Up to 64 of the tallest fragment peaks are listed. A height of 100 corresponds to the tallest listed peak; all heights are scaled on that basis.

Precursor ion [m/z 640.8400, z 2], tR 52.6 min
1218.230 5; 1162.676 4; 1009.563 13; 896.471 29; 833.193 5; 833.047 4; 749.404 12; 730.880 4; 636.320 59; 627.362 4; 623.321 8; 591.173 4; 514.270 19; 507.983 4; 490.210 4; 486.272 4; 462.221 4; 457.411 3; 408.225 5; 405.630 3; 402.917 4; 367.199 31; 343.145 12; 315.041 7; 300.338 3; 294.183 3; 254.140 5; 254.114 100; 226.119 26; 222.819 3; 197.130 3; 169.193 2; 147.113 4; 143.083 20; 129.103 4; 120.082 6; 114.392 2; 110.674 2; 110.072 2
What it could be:
1. (+42.01)-TQIFLPMNFK	confident, 99%
Calculated monoisotopic mass: 1279.6635 Da
Precursor mass error: +1.5 ppm
Bond coverage: 7 of 9
Source protein: Ecto-ADP-ribosyltransferase 3 (ART3, Q13508)
Position in protein: 82-91
Organism: Homo sapiens
Neutral mass: 1279.665 Da
Stretches of unproven order: T1-Q2, P6-M7
Peak identities:
147.113	y1
294.183	y2
408.225	y3
636.320	y5
749.404	y6
896.471	y7
1009.563	y8
129.103	y1-H2O
254.114	b2-H2O
367.199	b3-H2O
514.270	b4-H2O
343.145	internal PMN
120.082	F immonium

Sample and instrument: Taxonomy: Homo sapiens. Enzyme: trypsin. Dissociation method: HCD.